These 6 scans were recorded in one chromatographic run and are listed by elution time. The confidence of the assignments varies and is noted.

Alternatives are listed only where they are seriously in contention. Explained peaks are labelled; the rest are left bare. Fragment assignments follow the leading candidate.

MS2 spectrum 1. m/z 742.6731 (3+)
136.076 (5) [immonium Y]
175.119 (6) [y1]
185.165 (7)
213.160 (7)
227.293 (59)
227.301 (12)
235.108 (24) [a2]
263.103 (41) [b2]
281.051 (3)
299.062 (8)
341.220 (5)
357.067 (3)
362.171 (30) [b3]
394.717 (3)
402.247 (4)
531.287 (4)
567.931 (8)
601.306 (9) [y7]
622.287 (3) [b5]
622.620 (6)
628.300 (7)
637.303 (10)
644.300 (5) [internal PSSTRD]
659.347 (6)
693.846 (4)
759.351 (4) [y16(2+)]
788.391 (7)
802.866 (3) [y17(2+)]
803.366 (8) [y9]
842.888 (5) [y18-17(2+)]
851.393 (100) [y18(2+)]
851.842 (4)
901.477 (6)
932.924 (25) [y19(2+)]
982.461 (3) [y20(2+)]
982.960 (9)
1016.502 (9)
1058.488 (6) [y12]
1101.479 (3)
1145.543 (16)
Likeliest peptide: DFVYPSSTRDPSASN[Deamidated]GGGSPAR (fairly high, 85%)

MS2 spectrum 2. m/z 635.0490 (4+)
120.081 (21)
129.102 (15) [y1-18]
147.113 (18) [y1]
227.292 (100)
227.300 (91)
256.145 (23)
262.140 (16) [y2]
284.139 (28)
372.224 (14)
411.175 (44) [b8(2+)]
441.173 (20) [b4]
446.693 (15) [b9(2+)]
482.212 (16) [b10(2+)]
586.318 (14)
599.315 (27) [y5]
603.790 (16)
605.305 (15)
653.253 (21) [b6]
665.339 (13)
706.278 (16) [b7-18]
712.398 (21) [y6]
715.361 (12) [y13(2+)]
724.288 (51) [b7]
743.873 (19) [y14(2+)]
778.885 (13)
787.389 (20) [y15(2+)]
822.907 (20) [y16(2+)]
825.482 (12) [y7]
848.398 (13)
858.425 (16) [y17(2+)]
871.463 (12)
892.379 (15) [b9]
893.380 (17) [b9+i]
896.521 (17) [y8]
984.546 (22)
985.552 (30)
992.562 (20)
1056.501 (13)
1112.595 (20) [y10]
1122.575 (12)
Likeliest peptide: DTHSPDAPAASGTSESEALISHLDK isolated at M+1 (high, 99%)

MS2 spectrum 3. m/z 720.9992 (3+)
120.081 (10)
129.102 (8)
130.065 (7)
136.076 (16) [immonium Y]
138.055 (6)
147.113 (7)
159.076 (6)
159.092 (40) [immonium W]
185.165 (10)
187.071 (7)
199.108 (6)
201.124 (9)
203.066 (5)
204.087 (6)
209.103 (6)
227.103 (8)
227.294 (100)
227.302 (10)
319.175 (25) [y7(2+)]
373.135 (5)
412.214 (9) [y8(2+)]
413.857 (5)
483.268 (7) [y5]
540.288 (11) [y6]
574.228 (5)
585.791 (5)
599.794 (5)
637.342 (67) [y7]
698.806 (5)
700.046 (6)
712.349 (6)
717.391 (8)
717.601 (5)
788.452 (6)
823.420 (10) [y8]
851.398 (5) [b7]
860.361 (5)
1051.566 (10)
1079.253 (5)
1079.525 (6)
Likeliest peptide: YLQGM[Oxidation]LEAGEGGDWPGPGGPR isolated at M+1 (fairly high, 90%)

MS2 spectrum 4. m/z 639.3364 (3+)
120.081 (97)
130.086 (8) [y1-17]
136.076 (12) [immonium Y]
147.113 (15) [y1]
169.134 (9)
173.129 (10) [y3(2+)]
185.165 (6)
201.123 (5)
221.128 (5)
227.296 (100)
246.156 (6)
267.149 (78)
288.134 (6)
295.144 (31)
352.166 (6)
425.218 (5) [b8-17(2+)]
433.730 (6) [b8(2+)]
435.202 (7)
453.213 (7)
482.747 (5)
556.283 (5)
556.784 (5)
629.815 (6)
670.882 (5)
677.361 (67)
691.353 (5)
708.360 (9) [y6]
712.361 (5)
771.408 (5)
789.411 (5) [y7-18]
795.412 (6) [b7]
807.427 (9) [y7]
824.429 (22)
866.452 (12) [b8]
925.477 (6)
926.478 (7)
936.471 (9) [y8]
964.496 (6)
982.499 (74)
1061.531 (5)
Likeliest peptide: NPHVALYALEVM[Oxidation]ESVVK isolated at M+1 (medium, 75%)

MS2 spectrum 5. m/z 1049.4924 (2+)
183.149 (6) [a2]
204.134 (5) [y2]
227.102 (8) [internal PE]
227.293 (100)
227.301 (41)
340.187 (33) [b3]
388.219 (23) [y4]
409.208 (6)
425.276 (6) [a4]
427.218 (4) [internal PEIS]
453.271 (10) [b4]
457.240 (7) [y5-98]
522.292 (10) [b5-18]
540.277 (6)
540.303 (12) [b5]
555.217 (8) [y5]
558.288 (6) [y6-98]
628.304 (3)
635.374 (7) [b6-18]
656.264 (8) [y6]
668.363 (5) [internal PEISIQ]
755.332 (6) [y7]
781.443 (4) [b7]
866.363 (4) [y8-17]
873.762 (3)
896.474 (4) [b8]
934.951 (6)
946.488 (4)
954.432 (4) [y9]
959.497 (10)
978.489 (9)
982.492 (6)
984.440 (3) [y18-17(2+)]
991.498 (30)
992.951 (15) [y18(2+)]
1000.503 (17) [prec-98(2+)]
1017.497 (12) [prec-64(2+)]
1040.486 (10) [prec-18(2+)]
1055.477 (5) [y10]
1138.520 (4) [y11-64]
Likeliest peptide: IPEISIQDM[Oxidation]TAQVTS[Phospho]PSGK (high, 98%)

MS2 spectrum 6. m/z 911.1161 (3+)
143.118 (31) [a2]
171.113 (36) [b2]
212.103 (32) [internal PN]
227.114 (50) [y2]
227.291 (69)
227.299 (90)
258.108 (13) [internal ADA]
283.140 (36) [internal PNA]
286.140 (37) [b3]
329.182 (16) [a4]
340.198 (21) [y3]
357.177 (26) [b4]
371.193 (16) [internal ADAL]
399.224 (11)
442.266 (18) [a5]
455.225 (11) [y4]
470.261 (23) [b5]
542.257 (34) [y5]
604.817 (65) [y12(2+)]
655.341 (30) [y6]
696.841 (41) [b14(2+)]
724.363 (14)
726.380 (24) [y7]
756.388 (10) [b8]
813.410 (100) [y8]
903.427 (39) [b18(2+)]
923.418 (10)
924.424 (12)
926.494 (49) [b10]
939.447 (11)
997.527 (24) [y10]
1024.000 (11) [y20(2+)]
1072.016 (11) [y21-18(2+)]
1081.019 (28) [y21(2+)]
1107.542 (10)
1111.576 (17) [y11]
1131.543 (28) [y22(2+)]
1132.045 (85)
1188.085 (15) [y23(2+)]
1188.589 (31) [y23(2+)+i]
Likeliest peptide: VADALTNAVAHVDDMPNALSALSDLHA (high, 99%)

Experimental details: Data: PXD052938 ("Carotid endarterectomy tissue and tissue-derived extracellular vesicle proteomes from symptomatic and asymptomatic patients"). Sample source (organism): Homo sapiens. The proteins underwent trypsin digestion. How were the spectra acquired? On Orbitrap Exploris 480, using HCD.